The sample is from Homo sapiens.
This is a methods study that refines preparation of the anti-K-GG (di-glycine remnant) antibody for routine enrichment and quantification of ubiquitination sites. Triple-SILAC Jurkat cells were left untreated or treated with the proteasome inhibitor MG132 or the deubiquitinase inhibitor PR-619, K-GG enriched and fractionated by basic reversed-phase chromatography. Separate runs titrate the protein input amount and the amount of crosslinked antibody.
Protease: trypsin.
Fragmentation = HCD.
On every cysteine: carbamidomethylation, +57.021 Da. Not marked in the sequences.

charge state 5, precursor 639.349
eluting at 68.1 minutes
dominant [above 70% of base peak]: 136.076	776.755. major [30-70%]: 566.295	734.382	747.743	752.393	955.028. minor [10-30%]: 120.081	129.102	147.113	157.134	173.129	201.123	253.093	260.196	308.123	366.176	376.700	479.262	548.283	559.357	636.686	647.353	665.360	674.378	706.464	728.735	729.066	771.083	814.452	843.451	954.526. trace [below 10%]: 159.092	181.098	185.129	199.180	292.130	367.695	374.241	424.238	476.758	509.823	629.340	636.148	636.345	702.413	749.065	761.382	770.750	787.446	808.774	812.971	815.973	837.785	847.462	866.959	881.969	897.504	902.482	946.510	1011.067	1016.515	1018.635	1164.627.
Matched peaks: 147.113: y1 | 260.196: y2 | 706.464: y6 | 1018.635: y9 | 509.823: y9(2+) | 815.973: y14(2+) | 897.504: y15(2+) | 954.526: y16(2+) | 636.686: y16(3+) | 1011.067: y17(2+) | 674.378: y17(3+) | 728.735: y18(3+) | 747.743: y19(3+) | 1164.627: y20(2+) | 776.755: y20(3+) | 814.452: y21(3+) | 843.451: y22(3+) | 253.093: b2 | 366.176: b3 | 479.262: b4 | 566.295: b5 | 665.360: b6 | 752.393: b7 | 376.700: b7(2+) | 476.758: b9(2+) | 129.102: y1-18 | 548.283: b5-18 | 647.353: b6-18 | 734.382: b7-18 | 367.695: b7-18(2+) | 847.462: b8-18 | 424.238: b8-18(2+) | 173.129: internal LS-28 | 201.123: internal LS | 308.123: internal SGY | 136.076: imm. Y | 729.066: y18(3+) 13C | 955.028: y16(2+) 13C
Peptide call: DHLLSVSLSGYINYLDRNNPSKPLHVIK
Posterior probability: 99%
Mods: none
Monoisotopic mass: 3191.7091 Da
Protein match: WD repeat-containing protein 1 (WDR1, O75083)
Position in protein: 290-317
Observed mass: 3191.709 Da
Order not shown by the fragments: D1-H2, L15-N19, P20-K22, P23-V26